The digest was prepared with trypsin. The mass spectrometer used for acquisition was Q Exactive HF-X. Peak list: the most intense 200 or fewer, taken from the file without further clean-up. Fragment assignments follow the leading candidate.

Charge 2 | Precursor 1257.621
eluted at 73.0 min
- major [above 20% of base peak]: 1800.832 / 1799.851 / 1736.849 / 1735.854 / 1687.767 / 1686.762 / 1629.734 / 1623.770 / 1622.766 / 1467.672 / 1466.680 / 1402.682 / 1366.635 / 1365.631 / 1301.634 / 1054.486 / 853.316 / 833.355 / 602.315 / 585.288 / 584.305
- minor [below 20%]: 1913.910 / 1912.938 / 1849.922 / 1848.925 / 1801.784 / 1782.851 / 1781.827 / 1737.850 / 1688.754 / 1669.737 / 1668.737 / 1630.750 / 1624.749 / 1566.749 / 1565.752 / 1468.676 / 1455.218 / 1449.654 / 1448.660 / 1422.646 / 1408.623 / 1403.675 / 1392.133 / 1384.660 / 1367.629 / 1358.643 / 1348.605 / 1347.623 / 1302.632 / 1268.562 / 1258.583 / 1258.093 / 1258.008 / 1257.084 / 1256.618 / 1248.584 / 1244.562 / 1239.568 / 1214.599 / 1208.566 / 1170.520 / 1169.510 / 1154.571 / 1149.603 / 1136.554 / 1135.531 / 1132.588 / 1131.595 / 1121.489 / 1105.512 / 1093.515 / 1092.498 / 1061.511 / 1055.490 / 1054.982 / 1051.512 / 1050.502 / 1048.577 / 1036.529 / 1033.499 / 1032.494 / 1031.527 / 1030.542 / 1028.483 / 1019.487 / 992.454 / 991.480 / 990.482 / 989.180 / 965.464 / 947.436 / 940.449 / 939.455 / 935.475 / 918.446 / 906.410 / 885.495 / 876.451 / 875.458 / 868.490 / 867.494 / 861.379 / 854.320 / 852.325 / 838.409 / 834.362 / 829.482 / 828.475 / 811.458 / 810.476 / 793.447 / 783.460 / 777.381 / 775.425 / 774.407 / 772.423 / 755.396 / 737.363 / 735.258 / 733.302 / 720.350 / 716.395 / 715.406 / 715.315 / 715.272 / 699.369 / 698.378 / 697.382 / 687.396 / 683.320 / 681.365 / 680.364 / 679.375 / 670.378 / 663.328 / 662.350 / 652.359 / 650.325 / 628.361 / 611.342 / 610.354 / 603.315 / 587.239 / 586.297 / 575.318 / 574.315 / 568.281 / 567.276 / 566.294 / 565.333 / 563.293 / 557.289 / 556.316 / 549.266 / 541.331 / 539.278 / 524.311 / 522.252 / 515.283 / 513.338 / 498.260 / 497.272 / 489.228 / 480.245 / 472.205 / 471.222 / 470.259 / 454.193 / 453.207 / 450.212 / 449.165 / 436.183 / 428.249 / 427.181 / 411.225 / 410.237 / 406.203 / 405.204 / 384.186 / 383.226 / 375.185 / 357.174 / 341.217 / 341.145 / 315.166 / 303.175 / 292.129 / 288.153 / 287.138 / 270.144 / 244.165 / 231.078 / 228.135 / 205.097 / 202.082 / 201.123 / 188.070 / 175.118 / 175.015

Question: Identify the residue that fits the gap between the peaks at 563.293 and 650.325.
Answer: gap=87.032; residue=serine (S); residue mass=87.032

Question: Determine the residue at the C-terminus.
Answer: It is arginine (R).

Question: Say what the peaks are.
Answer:
| m/z | ion |
|---|---|
| 175.118 | y1 |
| 201.123 | internal SL |
| 202.082 | internal SN |
| 228.135 | internal NL |
| 270.144 | b3-H2O |
| 288.153 | b3 |
| 303.175 | y2 |
| 315.166 | internal LSN |
| 341.217 | internal NLI |
| 357.174 | b4-H2O |
| 375.185 | b4 |
| 427.181 | internal PVN[+0.9840]N[+0.9840] |
| 428.249 | internal LSNL |
| 450.212 | y3 |
| 471.222 | b5-H2O |
| 472.205 | b5-NH3 |
| 489.228 | b5 |
| 563.293 | y4 |
| 574.315 | a6 |
| 575.318 | a6 isotope |
| 584.305 | b6-H2O |
| 585.288 | b6-NH3 |
| 602.315 | b6 |
| 603.315 | b6 isotope |
| 650.325 | y5 |
| 683.320 | y12++ |
| 697.382 | b7-H2O |
| 698.378 | b7-NH3 |
| 715.406 | b7 |
| 737.363 | y6 |
| 774.407 | y7-CH4SO |
| 810.476 | b8-H2O |
| 811.458 | b8-NH3 |
| 828.475 | b8 |
| 829.482 | b8 isotope |
| 838.409 | y7 |
| 867.494 | b9-H2O |
| 868.490 | b9-H2O isotope |
| 875.458 | y8-CH4SO |
| 885.495 | b9 |
| 939.455 | y8 |
| 990.482 | y9-CH4SO |
| 991.480 | y9-CH4SO isotope |
| 1030.542 | b10-H2O |
| 1031.527 | b10-NH3 |
| 1048.577 | b10 |
| 1054.486 | y9 |
| 1055.490 | y9 isotope |
| 1061.511 | y19-H2O++ |
| 1105.512 | y10-CH4SO |
| 1131.595 | b11-H2O |
| 1149.603 | b11 |
| 1169.510 | y10 |
| 1170.520 | y10 isotope |
| 1268.562 | y11 |
| 1301.634 | y12-CH4SO |
| 1302.632 | y12-CH4SO isotope |
| 1347.623 | y12-H2O |
| 1348.605 | y12-NH3 |
| 1365.631 | y12 |
| 1366.635 | y12 isotope |
| 1367.629 | y12 2nd isotope |
| 1402.682 | y13-CH4SO |
| 1403.675 | y13-CH4SO isotope |
| 1448.660 | y13-H2O |
| 1449.654 | y13-NH3 |
| 1466.680 | y13 |
| 1467.672 | y13 isotope |
| 1468.676 | y13 2nd isotope |
| 1565.752 | y14-CH4SO |
| 1566.749 | y14-CH4SO isotope |
| 1622.766 | y15-CH4SO |
| 1623.770 | y15-CH4SO isotope |
| 1629.734 | y14 |
| 1630.750 | y14 isotope |
| 1668.737 | y15-H2O |
| 1669.737 | y15-H2O isotope |
| 1686.762 | y15 |
| 1687.767 | y15 isotope |
| 1735.854 | y16-CH4SO |
| 1736.849 | y16-CH4SO isotope |
| 1737.850 | y16-CH4SO 2nd isotope |
| 1781.827 | y16-H2O |
| 1799.851 | y16 |
| 1848.925 | y17-CH4SO |
| 1849.922 | y17-CH4SO isotope |
| 1912.938 | y17 |

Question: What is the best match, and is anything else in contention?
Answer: SSLSNLILGYTPVN[+0.9840]N[+0.9840]TTSSIM[+15.9949]QR (confident, 99%)

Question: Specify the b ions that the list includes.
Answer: b3, b4, b5, b6, b7, b8, b9, b10 and b11.